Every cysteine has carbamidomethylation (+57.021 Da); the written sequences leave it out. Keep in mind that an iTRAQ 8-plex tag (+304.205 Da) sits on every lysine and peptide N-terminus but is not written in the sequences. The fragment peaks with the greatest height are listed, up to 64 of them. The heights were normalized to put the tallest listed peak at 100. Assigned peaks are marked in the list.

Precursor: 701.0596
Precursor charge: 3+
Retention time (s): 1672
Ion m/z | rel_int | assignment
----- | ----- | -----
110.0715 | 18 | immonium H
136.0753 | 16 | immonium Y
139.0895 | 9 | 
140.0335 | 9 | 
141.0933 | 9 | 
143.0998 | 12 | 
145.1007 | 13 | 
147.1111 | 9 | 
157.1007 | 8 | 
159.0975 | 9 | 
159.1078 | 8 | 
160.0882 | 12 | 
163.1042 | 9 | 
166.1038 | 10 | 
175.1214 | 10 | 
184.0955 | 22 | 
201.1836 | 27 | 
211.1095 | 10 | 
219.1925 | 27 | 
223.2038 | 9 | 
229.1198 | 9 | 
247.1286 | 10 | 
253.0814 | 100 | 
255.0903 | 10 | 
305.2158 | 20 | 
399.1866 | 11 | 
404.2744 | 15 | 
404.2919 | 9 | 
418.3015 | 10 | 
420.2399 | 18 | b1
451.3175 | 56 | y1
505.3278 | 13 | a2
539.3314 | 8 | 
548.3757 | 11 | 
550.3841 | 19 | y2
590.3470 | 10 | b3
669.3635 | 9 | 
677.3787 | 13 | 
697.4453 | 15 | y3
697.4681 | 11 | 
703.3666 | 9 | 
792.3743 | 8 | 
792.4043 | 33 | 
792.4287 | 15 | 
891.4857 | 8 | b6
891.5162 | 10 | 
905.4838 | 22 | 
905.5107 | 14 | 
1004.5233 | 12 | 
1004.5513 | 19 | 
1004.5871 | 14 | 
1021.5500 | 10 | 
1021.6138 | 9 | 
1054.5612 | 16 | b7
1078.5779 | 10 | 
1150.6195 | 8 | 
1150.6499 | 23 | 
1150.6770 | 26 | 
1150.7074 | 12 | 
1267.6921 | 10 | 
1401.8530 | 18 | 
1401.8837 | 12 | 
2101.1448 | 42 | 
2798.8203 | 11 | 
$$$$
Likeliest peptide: DLGPGFYVNHFVK
ID confidence: 99%
Close rivals: none found
Mods: only the fixed ones
Formula: C86[13C]14H149N23[15N]2O24
Calculated mass: 2100.1618 Da
Share of listed intensity explained: 19%
Cleavages seen: 7 of 12
Protein's organism: Arachis hypogaea
Measured neutral mass: 2100.157 Da
Residues the ladder does not order: L2-G3, P4-F6, V8-H10

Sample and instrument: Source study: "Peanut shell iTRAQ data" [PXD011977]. Sample source (organism): Arachis hypogaea. Experimental condition: run type: fraction series; material: shell; extract: high-pH reversed-phase peptide fraction; itraq channels: mixed treatment conditions. Digestion protease: trypsin. The instrument in this experiment was TripleTOF 5600.